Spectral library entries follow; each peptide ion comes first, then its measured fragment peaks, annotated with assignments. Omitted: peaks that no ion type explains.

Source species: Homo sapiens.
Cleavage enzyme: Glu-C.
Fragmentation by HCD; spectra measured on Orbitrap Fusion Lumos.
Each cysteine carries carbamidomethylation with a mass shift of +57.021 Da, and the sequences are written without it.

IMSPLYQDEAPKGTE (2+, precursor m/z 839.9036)
136.076 38 Y immonium
148.061 15 y1
217.137 77 a2
245.132 44 b2
280.166 18 internal SPL-H2O
298.177 24 internal SPL
332.164 15 b3
374.209 14 internal PLY
434.226 12 y4
531.279 100 y5
602.317 23 y6
617.293 11 y11-NH3^2
674.327 14 y12^2
709.335 10 y13-NH3^2
846.386 21 y8
957.427 16 y9-NH3
974.451 15 y9
1137.510 22 y10
1347.646 10 y12
Confidence: secure

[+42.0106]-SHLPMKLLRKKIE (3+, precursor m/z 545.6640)
102.055 6 a1
110.071 30 H immonium
130.050 7 b1
148.061 25 y1
223.156 4 internal HL-CO
239.114 6 a2
249.099 20 b2-H2O
251.151 9 internal HL
261.145 8 y2
267.109 62 b2
352.199 7 a3
380.194 25 b3
502.651 27 y12^3
514.354 5 y8^2
539.662 10 p-H2O^3
579.875 5 y9^2
619.395 6 y10-H2O^2
619.892 9 y10-NH3^2
628.401 100 y10^2
684.943 34 y11^2
687.924 6 b11^2
786.520 7 y6
899.605 8 y7
1027.701 5 y8
Confidence: secure